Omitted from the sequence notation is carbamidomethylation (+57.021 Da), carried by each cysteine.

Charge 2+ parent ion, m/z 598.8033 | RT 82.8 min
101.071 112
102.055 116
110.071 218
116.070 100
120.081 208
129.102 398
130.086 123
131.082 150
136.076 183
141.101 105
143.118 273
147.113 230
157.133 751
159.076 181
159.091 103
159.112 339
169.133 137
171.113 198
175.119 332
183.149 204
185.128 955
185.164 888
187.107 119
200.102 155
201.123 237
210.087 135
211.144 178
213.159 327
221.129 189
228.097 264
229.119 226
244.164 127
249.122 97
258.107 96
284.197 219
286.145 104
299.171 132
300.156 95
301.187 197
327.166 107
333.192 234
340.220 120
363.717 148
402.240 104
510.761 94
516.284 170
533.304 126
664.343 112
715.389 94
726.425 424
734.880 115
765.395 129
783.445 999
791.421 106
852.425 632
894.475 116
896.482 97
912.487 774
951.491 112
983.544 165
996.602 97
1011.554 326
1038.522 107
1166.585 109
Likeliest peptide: ASSVSTMSLWK
How sure: high
Other possibilities: none close
PTMs: none
Formula: C52H85N13O17S
Calculated mass: 1195.5907 Da
Precursor mass error: +1.1 ppm
Matched intensity: 22%
Bond coverage: 8 of 10
From protein: Cholesterol transporter ABCA5 (Abca5, Q8K448)
Protein positions: 831-841
Organism: Mus musculus
Peaks accounted for: {"y1-H2O": 129.102, "y1-NH3": 130.086, "a2": 131.082, "y1": 147.113, "b2": 159.076, "Imm-W": 159.091, "b3-H2O": 228.097, "b4-H2O": 327.166, "y2": 333.192, "y9-H2O++": 510.761, "y4-NH3": 516.284, "y4": 533.304, "y5": 664.343, "y6": 765.395, "y7": 852.425, "y8": 951.491, "y9": 1038.522}
Another precursor seems to contribute: ALVEGPLNNLR, 2+, precursor 598.34. Ions: y1 175.119, b2 185.128, b3 284.197, y3 402.240, y6 726.425, y7 783.445, y8 912.487, y9 1011.554

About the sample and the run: Organisms in this study: Mus musculus and Rattus norvegicus. Recorded for this sample: material: brain membrane fraction; treatment: none (input membranes); method: Q Exactive HF-X, HCD top25. Proteolytic enzyme: trypsin. Spectra were acquired by HCD fragmentation.